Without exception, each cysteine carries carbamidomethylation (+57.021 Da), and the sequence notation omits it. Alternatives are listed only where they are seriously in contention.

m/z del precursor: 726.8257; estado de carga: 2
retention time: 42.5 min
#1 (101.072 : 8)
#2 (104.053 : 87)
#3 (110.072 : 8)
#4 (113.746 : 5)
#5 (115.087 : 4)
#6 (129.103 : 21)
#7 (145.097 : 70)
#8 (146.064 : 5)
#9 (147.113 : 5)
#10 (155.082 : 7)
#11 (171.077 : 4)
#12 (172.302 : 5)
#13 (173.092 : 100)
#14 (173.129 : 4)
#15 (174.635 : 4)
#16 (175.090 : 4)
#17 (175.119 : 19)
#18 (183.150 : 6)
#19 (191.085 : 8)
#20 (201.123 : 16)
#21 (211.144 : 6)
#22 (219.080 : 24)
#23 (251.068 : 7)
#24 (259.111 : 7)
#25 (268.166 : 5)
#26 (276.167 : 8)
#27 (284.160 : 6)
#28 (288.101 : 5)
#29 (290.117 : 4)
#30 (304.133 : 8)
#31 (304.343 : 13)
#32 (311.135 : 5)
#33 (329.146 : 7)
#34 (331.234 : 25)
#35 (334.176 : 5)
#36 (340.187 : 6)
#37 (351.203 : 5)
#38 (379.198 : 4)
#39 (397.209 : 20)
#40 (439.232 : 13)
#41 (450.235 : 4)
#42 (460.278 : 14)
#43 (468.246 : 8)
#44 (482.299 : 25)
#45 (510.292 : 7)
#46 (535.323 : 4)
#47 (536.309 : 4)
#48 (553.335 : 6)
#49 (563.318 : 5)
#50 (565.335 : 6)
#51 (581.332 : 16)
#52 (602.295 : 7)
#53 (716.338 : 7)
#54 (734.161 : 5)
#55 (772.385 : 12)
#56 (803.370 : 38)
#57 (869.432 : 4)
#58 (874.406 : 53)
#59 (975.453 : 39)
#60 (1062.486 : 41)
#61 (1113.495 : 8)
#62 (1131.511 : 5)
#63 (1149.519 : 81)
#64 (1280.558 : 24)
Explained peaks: y1+ at 175.119 | y2+ at 276.167 | y3+ at 439.232 | y4+ at 602.295 | y5+ at 716.338 | y6+ at 803.370 | y7+ at 874.406 | y8+ at 975.453 | y9+ at 1062.486 | y10+ at 1149.519 | y11+ at 1280.558 | b2+ at 173.092 | b3+ at 304.133 | y10-H2O+ at 1131.511 | b2-H2O+ at 155.082 | a2+ at 145.097 | int. MS-CO at 191.085 | int. MS at 219.080 | int. AMS at 290.117 | imm. M at 104.053
What it could be: {"TAMSSTASNYYTR": 0.99}
Modifications: none
Chemical formula: C60H93N17O23S
Calculated monoisotopic mass: 1451.6351 Da
Cleavages seen: 11 of 12
Order not fixed by the main ion series: T1-A2

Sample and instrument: The proteins underwent trypsin digestion. Data acquired on Q Exactive.